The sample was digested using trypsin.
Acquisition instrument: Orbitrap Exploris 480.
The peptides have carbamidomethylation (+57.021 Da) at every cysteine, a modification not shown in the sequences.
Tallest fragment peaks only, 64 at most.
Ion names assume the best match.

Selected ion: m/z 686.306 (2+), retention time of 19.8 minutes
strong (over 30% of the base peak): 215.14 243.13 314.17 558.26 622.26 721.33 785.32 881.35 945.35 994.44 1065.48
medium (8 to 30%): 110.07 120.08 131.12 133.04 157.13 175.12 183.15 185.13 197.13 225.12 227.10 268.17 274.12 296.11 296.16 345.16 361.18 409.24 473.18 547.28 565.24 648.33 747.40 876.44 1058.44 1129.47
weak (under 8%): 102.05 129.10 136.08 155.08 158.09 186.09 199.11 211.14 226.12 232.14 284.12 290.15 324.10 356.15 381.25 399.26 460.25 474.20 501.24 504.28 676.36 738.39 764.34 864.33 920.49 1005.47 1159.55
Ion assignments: 175.12 y1 | 290.15 y2 | 361.18 y3 | 565.24 y5 | 622.26 y6 | 785.32 y7 | 945.35 y8 | 473.18 y8^2+ | 1058.44 y9 | 1129.47 y10 | 243.13 b2 | 314.17 b3 | 158.09 y1-NH3 | 501.24 y5-CH4SO | 558.26 y6-CH4SO | 721.33 y7-CH4SO | 881.35 y8-CH4SO | 994.44 y9-CH4SO | 1065.48 y10-CH4SO | 225.12 b2-H2O | 296.16 b3-H2O | 409.24 b4-H2O | 102.05 a1 | 215.14 a2 | 157.13 int(LA-CO) | 185.13 int(LA) | 274.12 int(LC) | 296.11 int(CY-CO) | 324.10 int(CY) | 345.16 int(ALC) | 133.04 C(cam) immonium | 136.08 Y immonium
Sequences that fit:
1. ELALCYGGM[Oxidation]ADR - confident, 99%
Elemental formula: C56H90N16O20S2
Theoretical neutral mass: 1370.5959 Da
Backbone bonds with an ion: 9 of 11
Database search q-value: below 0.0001
Residues whose order the peaks leave open: E1-L2, G8-M9